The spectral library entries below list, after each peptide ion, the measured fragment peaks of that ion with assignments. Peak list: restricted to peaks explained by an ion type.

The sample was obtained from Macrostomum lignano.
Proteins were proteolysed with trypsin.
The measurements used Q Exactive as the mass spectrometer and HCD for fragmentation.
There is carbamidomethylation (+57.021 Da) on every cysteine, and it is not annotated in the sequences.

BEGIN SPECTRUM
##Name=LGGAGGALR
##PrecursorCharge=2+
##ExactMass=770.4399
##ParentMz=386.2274
101.072	258 <internal GA-CO>
115.051	177 <internal GG>
129.066	110 <internal GA>
143.118	190 <a2>
158.093	82 <y1-NH3>
171.113	277 <b2>
175.119	301 <y1>
186.087	62 <internal GGA>
228.135	199 <b3>
242.150	36 <internal GAL>
271.177	110 <y2-NH3>
416.262	86 <y4>
473.284	395 <y5>
544.322	100 <y6>
601.343	400 <y7>
641.338	36 <y8-NH3>
658.364	1000 <y8>
END SPECTRUM
P(correct): 99%

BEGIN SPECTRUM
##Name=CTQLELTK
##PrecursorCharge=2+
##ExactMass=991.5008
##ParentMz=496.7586
101.072	364 <imm(Q)>
102.056	163 <imm(E)>
129.102	879 <y1-H2O>
130.086	507 <y1-NH3>
133.043	1000 <a1>
147.113	823 <y1>
234.091	688 <a2>
244.075	160 <b2-H2O>
248.161	614 <y2>
361.245	426 <y3>
371.190	122 <internal QLE>
472.279	113 <y4-H2O>
490.289	145 <y4>
603.370	535 <y5>
713.417	116 <y6-H2O>
714.404	392 <y6-NH3>
731.428	185 <y6>
832.478	108 <y7>
END SPECTRUM
P(correct): 99%